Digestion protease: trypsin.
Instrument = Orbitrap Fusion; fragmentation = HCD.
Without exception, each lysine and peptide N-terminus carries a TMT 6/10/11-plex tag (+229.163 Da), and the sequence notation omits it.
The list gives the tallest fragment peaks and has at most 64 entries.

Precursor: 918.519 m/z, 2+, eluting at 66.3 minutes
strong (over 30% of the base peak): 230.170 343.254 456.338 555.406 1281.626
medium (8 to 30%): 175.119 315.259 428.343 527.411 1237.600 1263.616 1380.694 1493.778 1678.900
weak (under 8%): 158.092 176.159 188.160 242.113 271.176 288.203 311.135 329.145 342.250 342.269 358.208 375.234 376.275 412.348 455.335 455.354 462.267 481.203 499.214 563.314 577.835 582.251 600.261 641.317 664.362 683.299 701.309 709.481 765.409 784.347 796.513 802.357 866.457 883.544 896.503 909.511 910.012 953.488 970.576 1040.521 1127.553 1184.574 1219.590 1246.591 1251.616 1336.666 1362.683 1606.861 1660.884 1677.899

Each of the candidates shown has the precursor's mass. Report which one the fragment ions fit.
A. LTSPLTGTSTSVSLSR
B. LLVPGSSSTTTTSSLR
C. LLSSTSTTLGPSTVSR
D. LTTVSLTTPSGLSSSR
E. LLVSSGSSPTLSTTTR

B, peptide LLVPGSSSTTTTSSLR.

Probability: 99%
Annotation: 158.092: y1-NH3, 175.119: y1, 230.170: whole tag, 242.113: PGS internal, 271.176: y2-NH3, 288.203: y2, 315.259: a1, 329.145: PGSS internal, 343.254: b1, 358.208: y3-NH3, 375.234: y3, 428.343: a2, 456.338: b2, 462.267: y4, 527.411: a3, 555.406: b3, 563.314: y5, 641.317: y13 2+, 664.362: y6, 709.481: b5, 765.409: y7, 796.513: b6, 866.457: y8, 883.544: b7, 909.511: parent-H2O 2+, 910.012: parent-H2O 2+ 13C, 953.488: y9, 970.576: b8, 1040.521: y10, 1127.553: y11, 1184.574: y12, 1263.616: y13-H2O, 1281.626: y13, 1362.683: y14-H2O, 1380.694: y14, 1493.778: y15